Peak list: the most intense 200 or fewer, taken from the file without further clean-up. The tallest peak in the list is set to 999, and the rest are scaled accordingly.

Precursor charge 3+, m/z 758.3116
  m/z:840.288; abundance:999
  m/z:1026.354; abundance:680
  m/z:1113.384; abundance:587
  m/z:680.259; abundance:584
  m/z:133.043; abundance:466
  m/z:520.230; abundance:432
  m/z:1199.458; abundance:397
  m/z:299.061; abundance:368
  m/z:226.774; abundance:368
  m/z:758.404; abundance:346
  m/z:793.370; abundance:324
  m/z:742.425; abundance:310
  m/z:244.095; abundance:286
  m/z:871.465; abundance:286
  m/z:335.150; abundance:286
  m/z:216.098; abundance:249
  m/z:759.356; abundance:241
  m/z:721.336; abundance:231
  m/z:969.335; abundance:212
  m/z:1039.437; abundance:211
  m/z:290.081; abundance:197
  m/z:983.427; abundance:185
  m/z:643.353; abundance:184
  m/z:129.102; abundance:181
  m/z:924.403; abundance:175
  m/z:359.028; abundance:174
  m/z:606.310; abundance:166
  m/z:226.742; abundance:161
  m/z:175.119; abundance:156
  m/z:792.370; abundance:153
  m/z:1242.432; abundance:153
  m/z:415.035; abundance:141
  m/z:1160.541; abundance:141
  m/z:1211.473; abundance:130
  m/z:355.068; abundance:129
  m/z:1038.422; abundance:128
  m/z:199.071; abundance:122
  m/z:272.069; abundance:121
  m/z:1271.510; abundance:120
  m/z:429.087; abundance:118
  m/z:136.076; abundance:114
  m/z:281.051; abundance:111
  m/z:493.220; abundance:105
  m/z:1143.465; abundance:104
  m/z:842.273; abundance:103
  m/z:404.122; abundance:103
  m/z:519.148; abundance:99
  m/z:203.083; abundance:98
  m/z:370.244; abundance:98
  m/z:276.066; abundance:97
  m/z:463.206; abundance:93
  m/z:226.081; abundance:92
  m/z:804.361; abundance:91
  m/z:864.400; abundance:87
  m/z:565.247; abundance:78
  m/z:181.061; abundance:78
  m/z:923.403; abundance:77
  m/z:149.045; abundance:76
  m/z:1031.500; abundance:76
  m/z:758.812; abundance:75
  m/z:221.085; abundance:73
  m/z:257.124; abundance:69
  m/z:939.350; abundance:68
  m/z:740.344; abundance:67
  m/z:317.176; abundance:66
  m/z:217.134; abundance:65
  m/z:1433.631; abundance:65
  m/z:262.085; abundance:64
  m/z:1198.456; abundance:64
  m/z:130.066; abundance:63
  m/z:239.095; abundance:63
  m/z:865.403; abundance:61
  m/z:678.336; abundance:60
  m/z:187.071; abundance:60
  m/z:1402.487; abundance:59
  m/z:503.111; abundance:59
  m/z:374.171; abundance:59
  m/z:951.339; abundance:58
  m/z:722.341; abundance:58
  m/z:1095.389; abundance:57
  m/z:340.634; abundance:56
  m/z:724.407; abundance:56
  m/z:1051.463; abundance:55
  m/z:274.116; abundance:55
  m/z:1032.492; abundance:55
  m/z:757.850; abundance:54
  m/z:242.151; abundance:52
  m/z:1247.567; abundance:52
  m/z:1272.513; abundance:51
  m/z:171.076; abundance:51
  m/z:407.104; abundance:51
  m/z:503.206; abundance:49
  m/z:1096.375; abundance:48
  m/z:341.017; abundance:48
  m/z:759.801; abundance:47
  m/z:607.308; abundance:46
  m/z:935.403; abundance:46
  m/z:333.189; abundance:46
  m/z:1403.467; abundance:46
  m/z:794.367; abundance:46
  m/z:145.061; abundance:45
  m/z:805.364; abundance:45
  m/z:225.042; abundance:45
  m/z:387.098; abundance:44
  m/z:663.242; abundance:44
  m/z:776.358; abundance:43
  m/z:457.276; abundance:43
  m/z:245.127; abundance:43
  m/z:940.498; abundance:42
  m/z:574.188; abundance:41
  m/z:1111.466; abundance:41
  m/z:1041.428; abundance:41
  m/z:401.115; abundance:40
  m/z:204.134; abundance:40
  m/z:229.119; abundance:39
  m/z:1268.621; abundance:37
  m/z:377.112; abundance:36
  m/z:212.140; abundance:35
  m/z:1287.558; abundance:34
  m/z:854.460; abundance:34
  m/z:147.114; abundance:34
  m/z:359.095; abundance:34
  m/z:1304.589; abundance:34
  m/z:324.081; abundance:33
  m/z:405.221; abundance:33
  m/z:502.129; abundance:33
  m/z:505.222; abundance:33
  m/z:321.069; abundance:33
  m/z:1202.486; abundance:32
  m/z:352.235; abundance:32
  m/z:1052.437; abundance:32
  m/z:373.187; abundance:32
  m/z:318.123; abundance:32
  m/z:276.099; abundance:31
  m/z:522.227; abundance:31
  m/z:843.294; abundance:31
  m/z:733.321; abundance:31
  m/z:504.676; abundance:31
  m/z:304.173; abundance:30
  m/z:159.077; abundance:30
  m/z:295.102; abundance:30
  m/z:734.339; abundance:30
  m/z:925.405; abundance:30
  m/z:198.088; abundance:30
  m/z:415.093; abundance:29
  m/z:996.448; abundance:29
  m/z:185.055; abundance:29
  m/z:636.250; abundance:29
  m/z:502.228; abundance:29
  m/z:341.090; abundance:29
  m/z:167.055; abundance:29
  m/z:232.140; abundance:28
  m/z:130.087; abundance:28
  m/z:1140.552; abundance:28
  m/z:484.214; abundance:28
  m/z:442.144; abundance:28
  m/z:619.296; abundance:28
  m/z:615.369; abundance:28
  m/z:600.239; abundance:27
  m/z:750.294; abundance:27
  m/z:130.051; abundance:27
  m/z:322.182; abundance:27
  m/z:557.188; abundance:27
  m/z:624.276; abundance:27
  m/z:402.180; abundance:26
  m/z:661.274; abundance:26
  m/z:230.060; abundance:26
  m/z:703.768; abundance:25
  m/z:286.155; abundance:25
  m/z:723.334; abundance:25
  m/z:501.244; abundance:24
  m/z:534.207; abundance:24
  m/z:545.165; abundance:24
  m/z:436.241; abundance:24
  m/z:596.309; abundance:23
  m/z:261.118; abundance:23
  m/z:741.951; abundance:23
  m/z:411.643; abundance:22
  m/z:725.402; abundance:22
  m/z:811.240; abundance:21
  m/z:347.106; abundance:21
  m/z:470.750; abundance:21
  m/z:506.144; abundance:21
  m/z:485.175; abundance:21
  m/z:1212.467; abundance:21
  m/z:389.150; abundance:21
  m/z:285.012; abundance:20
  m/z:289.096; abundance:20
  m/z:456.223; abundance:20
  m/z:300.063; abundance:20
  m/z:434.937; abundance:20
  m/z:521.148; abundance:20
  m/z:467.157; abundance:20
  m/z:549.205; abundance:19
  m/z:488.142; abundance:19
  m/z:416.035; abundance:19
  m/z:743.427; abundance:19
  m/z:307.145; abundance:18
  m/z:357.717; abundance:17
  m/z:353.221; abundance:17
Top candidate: KLQSWVEC[Carbamidomethyl]ESGEC[Carbamidomethyl]C[Carbamidomethyl]GQC[Carbamidomethyl]R
Assignment confidence: 99%
Formula: C89H141N29O33S4
Calculated monoisotopic mass: 2271.9129 Da
Precursor error: +0.0 ppm
Matched intensity: 43%
Bonds covered: 15 of 17
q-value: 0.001
Specificity: one end was not made by the enzyme
Assigned peaks: C(cam) immonium (133.043) | internal SG (145.061) | internal GE-CO (159.077) | y1+ (175.119) | internal GE (187.071) | internal QS-H2O (198.088) | internal QS (216.098) | internal VE (229.119) | internal LQ (242.151) | internal EC[Carbamidomethyl]-CO (262.085) | internal EC[Carbamidomethyl]-H2O (272.069) | internal SW (274.116) | internal WV (286.155) | internal QC[Carbamidomethyl] (289.096) | internal EC[Carbamidomethyl] (290.081) | y2-NH3+ (318.123) | internal C[Carbamidomethyl]C[Carbamidomethyl] (321.069) | b5++ (322.182) | y2+ (335.150) | y5++ (340.634) | b3-H2O+ (352.235) | b3-NH3+ (353.221) | b3+ (370.244) | internal SWV (373.187) | internal C[Carbamidomethyl]ES (377.112) | internal VEC[Carbamidomethyl] (389.150) | b7++ (436.241) | b4+ (457.276) | y3+ (463.206) | y7++ (485.175) | internal QSWV (501.244) | internal SWVE (502.228) | y4-NH3+ (503.206) | y8-H2O++ (504.676) | internal C[Carbamidomethyl]C[Carbamidomethyl]GQ (506.144) | y4+ (520.230) | y9++ (557.188) | b5+ (643.353) | y5-NH3+ (663.242) | y5+ (680.259) | b6-H2O+ (724.407) | b6+ (742.425) | b6+ isotope (743.427) | y6+ (840.288) | b7+ (871.465) | y7+ (969.335) | y8+ (1026.354) | b8+ (1031.500) | y9-H2O+ (1095.389) | y9-NH3+ (1096.375) | y9+ (1113.384) | b9+ (1160.541) | y10+ (1242.432) | b10+ (1247.567) | b11-NH3+ (1287.558) | b11+ (1304.589) | b12+ (1433.631)

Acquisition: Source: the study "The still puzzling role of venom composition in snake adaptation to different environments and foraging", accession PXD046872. The sample: material: venom (pooled per species); extract: in-solution tryptic digest (FASP); setting: wild-caught, Amazon rainforest. Proteins were cut into peptides with trypsin. The mass spectrometer used for acquisition was Orbitrap Exploris 480.